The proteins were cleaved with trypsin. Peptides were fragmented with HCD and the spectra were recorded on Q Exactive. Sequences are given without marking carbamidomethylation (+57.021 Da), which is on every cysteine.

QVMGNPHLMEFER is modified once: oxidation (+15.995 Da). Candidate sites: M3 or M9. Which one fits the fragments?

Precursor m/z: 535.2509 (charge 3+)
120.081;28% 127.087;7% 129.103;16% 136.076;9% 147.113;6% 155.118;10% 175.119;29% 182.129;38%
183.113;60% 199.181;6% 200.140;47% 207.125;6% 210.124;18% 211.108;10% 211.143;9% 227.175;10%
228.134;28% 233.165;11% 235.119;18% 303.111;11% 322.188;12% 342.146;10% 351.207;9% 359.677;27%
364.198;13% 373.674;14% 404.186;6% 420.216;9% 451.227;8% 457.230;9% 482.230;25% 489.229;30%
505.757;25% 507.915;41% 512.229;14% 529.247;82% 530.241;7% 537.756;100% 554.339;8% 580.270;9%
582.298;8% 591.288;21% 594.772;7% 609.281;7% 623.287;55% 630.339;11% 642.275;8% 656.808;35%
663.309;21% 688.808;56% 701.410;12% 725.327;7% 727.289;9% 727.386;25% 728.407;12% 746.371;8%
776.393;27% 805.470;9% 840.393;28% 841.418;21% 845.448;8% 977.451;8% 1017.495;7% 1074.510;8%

When tested against y7++ at 489.229, y8++ at 537.756 and y10++ at 623.287, the placement at M9 holds and the placement at M3 does not. The modified residue is M9: QVMGNPHLM[Oxidation]EFER.

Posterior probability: 0.99
Explained peaks: 120.081 [Imm-F], 175.119 [y1], 200.140 [a2], 207.125 [internal PH-CO], 210.124 [b2-H2O], 211.108 [b2-NH3], 228.134 [b2], 235.119 [internal PH], 303.111 [internal MGN], 342.146 [b3-NH3], 373.674 [b7-H2O++], 451.227 [y3], 457.230 [y7-CH4SO++], 489.229 [y7++], 505.757 [y8-CH4SO++], 512.229 [b5-H2O], 529.247 [precursor-H2O+++], 530.241 [b5], 537.756 [y8++], 580.270 [y4], 591.288 [y10-CH4SO++], 594.772 [y9++], 609.281 [b6-H2O], 623.287 [y10++], 642.275 [b11-NH3++], 656.808 [y11-CH4SO++], 663.309 [y5-CH4SO], 688.808 [y11++], 776.393 [y6-CH4SO], 840.393 [y6], 977.451 [y7], 1074.510 [y8]